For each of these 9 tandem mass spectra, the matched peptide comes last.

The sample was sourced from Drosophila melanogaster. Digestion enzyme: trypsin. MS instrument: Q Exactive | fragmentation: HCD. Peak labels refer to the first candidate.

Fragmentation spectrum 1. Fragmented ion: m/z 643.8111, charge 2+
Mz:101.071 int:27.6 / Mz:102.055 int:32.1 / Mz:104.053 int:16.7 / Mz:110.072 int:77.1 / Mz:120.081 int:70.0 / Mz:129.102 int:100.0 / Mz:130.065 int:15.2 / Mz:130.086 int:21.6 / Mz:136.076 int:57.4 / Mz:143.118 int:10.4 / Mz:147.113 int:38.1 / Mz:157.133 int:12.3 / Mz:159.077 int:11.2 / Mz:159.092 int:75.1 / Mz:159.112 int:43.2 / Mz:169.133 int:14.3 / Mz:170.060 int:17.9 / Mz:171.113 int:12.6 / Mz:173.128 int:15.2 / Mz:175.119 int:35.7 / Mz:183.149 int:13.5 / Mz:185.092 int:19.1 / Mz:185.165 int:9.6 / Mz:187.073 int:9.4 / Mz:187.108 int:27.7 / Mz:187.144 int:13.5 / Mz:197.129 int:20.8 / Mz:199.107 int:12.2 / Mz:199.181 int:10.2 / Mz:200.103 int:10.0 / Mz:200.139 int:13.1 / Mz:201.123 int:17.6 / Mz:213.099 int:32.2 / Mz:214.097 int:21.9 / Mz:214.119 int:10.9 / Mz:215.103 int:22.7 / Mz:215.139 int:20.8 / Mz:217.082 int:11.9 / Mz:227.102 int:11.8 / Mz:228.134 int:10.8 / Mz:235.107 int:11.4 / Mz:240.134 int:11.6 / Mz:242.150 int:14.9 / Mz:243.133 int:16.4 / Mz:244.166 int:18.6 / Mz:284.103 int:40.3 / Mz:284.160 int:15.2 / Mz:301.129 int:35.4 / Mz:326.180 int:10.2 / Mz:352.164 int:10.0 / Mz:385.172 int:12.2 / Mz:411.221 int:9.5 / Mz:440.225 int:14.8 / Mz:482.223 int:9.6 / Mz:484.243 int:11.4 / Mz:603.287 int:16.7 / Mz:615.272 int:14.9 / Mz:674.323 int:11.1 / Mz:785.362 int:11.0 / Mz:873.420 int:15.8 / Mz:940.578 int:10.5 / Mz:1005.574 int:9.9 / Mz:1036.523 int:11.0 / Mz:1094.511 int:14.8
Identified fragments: 213.099 = y2; 326.180 = y3; 440.225 = y4; 603.287 = y5; 674.323 = y6; 873.420 = y8; 301.129 = b2; 785.362 = y7-NH3; 284.103 = b2-NH3; 101.071 = Imm-Q; 110.072 = Imm-H; 136.076 = Imm-Y; 159.092 = Imm-W
Top candidate: WNLAQAYNLHG
Conf.: probable
Molecular formula: C59H83N17O16
Precursor error: -9.9 ppm
Protein's organism: Drosophila melanogaster
Termini: one end was not made by the enzyme

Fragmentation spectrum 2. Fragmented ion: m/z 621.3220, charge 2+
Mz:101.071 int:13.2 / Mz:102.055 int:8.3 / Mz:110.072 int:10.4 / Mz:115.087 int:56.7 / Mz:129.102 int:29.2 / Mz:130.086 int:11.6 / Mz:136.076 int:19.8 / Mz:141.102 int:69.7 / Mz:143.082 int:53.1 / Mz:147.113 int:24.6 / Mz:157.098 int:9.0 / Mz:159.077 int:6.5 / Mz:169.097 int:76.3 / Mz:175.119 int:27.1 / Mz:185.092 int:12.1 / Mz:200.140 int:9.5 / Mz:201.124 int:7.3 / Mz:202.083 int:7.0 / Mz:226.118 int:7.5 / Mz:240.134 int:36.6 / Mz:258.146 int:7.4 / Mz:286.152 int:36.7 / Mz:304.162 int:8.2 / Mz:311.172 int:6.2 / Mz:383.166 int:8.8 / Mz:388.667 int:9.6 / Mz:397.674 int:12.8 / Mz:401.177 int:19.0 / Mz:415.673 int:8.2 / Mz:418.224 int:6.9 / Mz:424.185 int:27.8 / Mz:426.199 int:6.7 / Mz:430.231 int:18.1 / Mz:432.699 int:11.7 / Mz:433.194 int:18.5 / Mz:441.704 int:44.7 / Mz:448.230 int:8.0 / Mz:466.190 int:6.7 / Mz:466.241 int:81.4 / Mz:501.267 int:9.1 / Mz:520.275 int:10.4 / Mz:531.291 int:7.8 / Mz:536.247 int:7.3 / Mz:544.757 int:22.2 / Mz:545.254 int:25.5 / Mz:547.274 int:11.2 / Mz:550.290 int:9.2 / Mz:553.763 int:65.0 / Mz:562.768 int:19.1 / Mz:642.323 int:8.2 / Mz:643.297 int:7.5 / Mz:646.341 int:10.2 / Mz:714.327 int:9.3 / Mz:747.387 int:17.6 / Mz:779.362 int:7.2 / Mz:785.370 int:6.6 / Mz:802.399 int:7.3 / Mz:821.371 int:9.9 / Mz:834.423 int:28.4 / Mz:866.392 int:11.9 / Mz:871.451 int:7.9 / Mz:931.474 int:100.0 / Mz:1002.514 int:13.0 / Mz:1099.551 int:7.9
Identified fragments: 147.113 = y1; 547.274 = y5; 646.341 = y6; 747.387 = y7; 834.423 = y8; 931.474 = y9; 466.241 = y9++; 1002.514 = y10; 1099.551 = y11; 550.290 = y11++; 143.082 = b2; 240.134 = b3; 311.172 = b4; 129.102 = y1-H2O; 130.086 = y1-NH3; 200.140 = y2-H2O; 201.124 = y2-NH3; 115.087 = a2; 643.297 = int(PSTVEE); 102.055 = Imm-E
Top candidate: AAPAPSTVEEAAK
Conf.: secure
Molecular formula: C53H88N14O20
Precursor error: -0.4 ppm
Protein's organism: Drosophila melanogaster

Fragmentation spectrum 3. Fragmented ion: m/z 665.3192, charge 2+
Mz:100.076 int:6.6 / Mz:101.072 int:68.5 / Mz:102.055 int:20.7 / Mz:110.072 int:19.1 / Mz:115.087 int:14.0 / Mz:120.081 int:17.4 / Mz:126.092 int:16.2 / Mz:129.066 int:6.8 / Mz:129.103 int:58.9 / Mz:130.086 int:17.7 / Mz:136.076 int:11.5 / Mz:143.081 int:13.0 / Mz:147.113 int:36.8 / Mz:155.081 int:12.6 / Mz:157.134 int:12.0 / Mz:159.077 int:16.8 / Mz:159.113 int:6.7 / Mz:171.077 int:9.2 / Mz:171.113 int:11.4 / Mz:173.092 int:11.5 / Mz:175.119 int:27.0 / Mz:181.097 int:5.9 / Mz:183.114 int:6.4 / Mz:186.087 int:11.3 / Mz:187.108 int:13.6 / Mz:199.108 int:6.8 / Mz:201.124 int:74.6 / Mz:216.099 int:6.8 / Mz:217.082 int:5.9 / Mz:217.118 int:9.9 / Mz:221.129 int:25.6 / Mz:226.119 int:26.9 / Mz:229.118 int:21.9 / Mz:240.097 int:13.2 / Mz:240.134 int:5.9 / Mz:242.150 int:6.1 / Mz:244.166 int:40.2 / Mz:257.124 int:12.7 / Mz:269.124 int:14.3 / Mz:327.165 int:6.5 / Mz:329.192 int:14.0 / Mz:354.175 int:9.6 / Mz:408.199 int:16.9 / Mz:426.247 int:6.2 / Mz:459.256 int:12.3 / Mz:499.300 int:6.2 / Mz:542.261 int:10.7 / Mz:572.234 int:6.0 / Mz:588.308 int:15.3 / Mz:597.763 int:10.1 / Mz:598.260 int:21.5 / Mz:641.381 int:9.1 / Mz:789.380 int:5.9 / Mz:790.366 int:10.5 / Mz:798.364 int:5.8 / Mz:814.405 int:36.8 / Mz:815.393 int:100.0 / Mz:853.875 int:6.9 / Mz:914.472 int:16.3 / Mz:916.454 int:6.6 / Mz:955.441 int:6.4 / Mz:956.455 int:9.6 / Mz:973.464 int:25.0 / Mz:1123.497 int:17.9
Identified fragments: 147.113 = y1; 244.166 = y2; 459.256 = y4; 815.393 = y8; 408.199 = y8++; 916.454 = y9; 973.464 = y10; 229.118 = b2; 129.103 = y1-H2O; 130.086 = y1-NH3; 798.364 = y8-NH3; 955.441 = y10-H2O; 542.261 = y11-H2O++; 201.124 = a2; 572.234 = int(PGSN[+0.9840]NT); 101.072 = Imm-Q
Top candidate: DLQGTPGSN[+0.9840]NTPK
Conf.: probable
Molecular formula: C54H88N16O23
Precursor error: +2.3 ppm
Protein's organism: Drosophila melanogaster

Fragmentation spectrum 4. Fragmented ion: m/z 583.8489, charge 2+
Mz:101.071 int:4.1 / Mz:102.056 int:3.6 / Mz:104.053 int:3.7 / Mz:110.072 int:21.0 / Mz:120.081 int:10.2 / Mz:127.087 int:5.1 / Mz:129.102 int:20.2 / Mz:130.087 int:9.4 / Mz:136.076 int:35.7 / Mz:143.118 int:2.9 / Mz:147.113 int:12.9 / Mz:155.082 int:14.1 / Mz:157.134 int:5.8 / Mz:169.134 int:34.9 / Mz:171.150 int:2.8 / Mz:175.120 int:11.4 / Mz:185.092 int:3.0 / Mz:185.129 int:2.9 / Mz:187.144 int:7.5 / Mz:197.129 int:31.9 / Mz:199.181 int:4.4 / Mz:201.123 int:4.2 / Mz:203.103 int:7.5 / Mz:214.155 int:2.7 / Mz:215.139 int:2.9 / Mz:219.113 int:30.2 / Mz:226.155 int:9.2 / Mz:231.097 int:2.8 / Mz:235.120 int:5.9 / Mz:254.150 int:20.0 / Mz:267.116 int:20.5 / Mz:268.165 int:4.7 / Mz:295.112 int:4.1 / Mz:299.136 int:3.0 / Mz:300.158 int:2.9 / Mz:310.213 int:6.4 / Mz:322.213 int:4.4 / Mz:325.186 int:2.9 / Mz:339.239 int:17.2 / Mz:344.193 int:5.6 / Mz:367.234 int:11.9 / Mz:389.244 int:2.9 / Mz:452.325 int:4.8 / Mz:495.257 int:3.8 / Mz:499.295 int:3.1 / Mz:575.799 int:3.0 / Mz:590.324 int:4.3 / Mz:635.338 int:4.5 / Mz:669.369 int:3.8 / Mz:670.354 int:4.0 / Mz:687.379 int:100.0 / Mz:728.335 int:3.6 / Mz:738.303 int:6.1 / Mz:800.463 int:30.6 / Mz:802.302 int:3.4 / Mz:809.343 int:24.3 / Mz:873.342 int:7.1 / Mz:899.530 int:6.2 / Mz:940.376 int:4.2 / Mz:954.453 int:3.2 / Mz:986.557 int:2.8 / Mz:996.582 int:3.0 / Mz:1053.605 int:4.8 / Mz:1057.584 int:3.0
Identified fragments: 175.120 = y1; 590.324 = y5; 687.379 = y6; 344.193 = y6++; 800.463 = y7; 899.530 = y8; 996.582 = y9; 1053.605 = y10; 268.165 = b3; 367.234 = b4; 669.369 = y6-H2O; 670.354 = y6-NH3; 143.118 = a2; 339.239 = a4; 254.150 = int(GPV); 299.136 = int(PSN); 310.213 = int(PVL)
Top candidate: IGPVLPSNLTR
Conf.: secure
Molecular formula: C52H91N15O15
Precursor error: +1.1 ppm
Protein's organism: Drosophila melanogaster
Termini: one end was not made by the enzyme

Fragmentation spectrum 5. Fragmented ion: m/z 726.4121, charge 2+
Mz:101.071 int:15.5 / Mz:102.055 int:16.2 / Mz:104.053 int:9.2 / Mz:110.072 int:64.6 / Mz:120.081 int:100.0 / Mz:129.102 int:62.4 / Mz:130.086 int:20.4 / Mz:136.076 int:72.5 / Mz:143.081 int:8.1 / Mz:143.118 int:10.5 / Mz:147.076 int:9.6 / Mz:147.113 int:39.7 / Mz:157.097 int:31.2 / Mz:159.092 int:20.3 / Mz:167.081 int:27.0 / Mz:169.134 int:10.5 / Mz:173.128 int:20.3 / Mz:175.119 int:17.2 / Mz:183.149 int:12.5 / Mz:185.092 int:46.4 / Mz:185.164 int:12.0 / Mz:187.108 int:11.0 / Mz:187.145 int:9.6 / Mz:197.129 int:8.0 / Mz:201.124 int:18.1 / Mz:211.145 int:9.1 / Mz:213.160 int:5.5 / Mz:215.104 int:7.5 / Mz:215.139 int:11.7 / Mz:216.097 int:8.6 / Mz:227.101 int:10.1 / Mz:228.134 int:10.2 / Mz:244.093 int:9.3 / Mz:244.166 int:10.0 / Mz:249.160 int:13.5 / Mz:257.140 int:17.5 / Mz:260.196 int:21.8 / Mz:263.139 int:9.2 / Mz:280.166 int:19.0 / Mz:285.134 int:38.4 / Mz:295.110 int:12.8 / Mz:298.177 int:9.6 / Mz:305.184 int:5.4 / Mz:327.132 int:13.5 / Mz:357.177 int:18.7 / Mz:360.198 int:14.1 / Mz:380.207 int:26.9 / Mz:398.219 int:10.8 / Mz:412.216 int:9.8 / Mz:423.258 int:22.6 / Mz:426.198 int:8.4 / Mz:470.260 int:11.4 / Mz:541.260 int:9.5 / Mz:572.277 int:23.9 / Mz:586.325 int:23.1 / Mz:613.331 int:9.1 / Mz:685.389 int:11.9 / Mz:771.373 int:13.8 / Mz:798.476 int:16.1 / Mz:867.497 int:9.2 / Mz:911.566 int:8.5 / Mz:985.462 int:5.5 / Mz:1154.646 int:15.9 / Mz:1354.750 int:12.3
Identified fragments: 147.113 = y1; 260.196 = y2; 423.258 = y3; 586.325 = y4; 685.389 = y5; 798.476 = y6; 911.566 = y7; 1154.646 = y9; 1354.750 = y11; 185.092 = b2; 298.177 = b3; 412.216 = b4; 541.260 = b5; 129.102 = y1-H2O; 130.086 = y1-NH3; 167.081 = b2-H2O; 280.166 = b3-H2O; 157.097 = a2; 357.177 = int(LNE); 470.260 = int(LNEL); 102.055 = Imm-E; 136.076 = Imm-Y
Top candidate: PSLNELLVYYLK
Conf.: secure
Molecular formula: C70H110N14O19
Precursor error: +1.7 ppm
Termini: one end was not made by the enzyme

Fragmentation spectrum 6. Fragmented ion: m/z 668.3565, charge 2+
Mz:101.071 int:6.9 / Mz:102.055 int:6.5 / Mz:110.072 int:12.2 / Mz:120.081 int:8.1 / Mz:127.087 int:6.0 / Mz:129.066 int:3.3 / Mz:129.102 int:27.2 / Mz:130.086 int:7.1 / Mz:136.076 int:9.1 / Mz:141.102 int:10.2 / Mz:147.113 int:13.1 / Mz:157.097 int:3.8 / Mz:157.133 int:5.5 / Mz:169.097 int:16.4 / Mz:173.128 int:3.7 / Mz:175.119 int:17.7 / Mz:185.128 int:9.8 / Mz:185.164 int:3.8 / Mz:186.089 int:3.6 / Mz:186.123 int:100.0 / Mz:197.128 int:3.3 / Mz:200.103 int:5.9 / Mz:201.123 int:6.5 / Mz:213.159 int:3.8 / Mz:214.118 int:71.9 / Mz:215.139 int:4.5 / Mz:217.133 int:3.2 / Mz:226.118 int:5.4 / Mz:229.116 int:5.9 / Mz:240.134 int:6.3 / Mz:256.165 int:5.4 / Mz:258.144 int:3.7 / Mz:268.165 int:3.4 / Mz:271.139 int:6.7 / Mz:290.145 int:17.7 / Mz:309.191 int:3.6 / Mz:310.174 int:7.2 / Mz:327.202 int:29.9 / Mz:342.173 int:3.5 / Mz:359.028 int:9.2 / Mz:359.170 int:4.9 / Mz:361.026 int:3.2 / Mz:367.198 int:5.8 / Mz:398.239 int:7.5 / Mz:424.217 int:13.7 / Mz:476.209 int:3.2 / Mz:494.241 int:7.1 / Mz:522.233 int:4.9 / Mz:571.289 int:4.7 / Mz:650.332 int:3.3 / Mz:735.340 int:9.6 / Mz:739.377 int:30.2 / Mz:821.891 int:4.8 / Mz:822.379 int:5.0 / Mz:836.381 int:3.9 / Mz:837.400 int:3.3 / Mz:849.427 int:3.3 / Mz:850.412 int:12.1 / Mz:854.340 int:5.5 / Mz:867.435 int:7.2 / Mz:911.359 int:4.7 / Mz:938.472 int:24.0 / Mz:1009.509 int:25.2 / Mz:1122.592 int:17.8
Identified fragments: 147.113 = y1; 310.174 = y2; 367.198 = y3; 424.217 = y4; 571.289 = y5; 739.377 = y7; 867.435 = y8; 938.472 = y9; 1009.509 = y10; 1122.592 = y11; 214.118 = b2; 327.202 = b3; 398.239 = b4; 129.102 = y1-H2O; 130.086 = y1-NH3; 850.412 = y8-NH3; 309.191 = b3-H2O; 186.123 = a2; 141.102 = int(AP-CO); 157.133 = int(LA-CO); 169.097 = int(AP); 185.128 = int(LA); 185.164 = int(VL-CO); 200.103 = int(AQ); 213.159 = int(VL); 256.165 = int(LAA); 271.139 = int(AAQ); 359.170 = int(PFGG); 522.233 = int(PFGGY); 101.071 = Imm-Q; 120.081 = Imm-F; 136.076 = Imm-Y
Top candidate: NVLAAQAPFGGYK
Conf.: secure
Molecular formula: C62H94N16O17
Precursor error: +0.1 ppm
Termini: one end was not made by the enzyme

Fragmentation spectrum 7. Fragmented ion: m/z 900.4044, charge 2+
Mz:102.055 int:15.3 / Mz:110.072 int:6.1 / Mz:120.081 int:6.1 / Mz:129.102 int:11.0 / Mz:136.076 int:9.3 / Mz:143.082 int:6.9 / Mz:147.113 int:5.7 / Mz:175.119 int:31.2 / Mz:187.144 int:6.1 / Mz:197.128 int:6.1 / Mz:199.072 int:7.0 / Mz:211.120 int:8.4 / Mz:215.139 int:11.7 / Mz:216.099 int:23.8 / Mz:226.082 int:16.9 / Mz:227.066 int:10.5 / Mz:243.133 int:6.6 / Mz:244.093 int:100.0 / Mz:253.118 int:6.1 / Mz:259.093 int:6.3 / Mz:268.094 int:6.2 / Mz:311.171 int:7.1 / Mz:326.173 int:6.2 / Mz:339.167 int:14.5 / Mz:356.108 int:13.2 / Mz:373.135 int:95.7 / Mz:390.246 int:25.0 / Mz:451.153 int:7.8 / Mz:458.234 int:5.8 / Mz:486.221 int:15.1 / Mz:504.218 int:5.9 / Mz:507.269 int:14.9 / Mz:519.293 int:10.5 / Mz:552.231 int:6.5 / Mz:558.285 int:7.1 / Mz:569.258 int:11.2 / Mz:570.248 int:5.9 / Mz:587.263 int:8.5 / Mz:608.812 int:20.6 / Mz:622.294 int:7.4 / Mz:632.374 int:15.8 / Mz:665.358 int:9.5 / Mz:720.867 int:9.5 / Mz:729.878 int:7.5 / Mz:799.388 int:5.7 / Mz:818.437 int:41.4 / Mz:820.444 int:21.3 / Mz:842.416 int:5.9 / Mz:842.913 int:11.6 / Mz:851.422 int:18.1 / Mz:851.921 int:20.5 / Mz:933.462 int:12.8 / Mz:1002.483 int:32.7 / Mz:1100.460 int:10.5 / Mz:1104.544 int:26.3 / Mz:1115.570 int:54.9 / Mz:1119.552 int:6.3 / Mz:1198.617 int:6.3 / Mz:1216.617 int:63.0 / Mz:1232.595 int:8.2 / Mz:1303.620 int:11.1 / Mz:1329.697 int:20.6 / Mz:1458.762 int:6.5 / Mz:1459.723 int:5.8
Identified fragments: 175.119 = y1; 390.246 = y3; 519.293 = y4; 632.374 = y5; 818.437 = y7; 933.462 = y8; 1100.460 = y9; 244.093 = b2; 373.135 = b3; 486.221 = b4; 587.263 = b5; 458.234 = y8-H2O++; 1002.483 = y9-H3PO4; 1115.570 = y10-H3PO4; 558.285 = y10-H3PO4++; 1216.617 = y11-H3PO4; 608.812 = y11-H3PO4++; 1329.697 = y12-H3PO4; 665.358 = y12-H3PO4++; 729.878 = y13-H3PO4++; 226.082 = b2-H2O; 227.066 = b2-NH3; 356.108 = b3-NH3; 569.258 = b5-H2O; 216.099 = a2; 851.422 = p-H3PO4++; 187.144 = int(LT-CO); 197.128 = int(LT-H2O); 215.139 = int(LT); 243.133 = int(EL); 259.093 = int(EE); 102.055 = Imm-E; 851.921 = p-H3PO4++ iso1
Top candidate: NEELTLS[+79.9663]DGELESKR
Conf.: secure
Molecular formula: C70H119N20O33P
Precursor error: -2.4 ppm
Protein's organism: Drosophila melanogaster

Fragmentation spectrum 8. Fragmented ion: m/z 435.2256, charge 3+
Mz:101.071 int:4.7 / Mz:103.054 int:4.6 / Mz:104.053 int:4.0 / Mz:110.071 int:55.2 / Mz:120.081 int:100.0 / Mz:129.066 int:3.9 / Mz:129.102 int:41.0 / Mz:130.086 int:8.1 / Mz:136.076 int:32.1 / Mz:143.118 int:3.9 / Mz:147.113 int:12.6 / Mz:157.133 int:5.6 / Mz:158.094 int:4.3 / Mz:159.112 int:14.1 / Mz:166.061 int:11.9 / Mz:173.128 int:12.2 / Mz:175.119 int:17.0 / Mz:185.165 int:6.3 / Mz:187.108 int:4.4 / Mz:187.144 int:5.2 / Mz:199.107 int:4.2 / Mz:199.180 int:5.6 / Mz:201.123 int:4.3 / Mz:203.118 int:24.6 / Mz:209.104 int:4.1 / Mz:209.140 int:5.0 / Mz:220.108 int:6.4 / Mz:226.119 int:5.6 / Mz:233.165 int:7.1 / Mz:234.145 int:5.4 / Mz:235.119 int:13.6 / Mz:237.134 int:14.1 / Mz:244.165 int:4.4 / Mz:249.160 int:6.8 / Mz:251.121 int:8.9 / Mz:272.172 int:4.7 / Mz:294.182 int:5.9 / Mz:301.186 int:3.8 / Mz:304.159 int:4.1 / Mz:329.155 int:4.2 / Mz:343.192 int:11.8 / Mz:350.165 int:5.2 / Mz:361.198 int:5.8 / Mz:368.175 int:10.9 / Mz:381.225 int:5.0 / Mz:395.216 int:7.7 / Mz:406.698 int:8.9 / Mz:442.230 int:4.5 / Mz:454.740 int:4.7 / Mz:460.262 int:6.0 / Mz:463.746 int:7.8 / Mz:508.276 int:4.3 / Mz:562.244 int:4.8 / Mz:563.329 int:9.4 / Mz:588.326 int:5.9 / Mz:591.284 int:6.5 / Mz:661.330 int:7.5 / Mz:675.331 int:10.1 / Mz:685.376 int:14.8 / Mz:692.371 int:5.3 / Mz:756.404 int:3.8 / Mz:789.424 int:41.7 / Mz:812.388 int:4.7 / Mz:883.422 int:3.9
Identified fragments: 147.113 = y1; 244.165 = y2; 563.329 = y4; 692.371 = y5; 789.424 = y6; 395.216 = y6++; 463.746 = y7++; 129.102 = y1-H2O; 130.086 = y1-NH3; 454.740 = y7-H2O++; 251.121 = a2; 209.140 = int(VH-CO); 235.119 = int(HP); 237.134 = int(VH); 368.175 = int(MVH); 104.053 = Imm-M; 110.071 = Imm-H; 120.081 = Imm-F; 136.076 = Imm-Y
Top candidate: FMVHPEYRPK
Conf.: secure
Molecular formula: C61H90N16O14S
Precursor error: +0.5 ppm
Termini: one end was not made by the enzyme

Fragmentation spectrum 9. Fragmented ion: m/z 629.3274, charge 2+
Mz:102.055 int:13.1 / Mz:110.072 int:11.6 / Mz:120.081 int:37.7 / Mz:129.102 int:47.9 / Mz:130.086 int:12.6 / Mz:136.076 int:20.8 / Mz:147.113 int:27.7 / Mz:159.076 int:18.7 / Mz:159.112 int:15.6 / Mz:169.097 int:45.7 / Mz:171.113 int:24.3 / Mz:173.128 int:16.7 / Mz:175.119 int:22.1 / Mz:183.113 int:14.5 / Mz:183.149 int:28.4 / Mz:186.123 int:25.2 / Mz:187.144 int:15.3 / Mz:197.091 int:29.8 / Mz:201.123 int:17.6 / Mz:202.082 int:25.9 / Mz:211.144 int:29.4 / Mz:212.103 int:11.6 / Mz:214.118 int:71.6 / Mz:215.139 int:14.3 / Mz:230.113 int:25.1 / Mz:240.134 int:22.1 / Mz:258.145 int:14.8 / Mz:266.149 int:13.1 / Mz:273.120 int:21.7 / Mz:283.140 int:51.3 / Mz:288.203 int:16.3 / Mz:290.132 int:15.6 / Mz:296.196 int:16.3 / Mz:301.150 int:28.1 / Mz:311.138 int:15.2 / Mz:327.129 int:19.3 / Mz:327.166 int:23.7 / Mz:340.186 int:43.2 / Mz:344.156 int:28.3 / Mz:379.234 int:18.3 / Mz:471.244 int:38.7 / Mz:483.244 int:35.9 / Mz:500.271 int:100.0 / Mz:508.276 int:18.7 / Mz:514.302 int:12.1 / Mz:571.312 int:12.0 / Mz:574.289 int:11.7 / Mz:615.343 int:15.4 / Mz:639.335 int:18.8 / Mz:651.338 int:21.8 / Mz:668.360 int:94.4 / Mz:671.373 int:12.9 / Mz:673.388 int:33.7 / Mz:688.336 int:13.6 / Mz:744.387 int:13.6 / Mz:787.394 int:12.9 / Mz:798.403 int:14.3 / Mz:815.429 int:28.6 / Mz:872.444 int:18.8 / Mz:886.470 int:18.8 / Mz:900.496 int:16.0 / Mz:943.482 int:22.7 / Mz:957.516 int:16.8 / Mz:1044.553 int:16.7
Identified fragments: 574.289 = y6; 744.387 = y8; 815.429 = y9; 886.470 = y10; 957.516 = y11; 159.076 = b2; 230.113 = b3; 301.150 = b4; 798.403 = y9-NH3; 212.103 = b3-H2O; 283.140 = b4-H2O
Top candidate: ASAAAAAAVDAPKSG
Conf.: secure
Molecular formula: C52H88N16O20
Precursor error: +3.3 ppm
Protein's organism: Drosophila melanogaster
Termini: one end was not made by the enzyme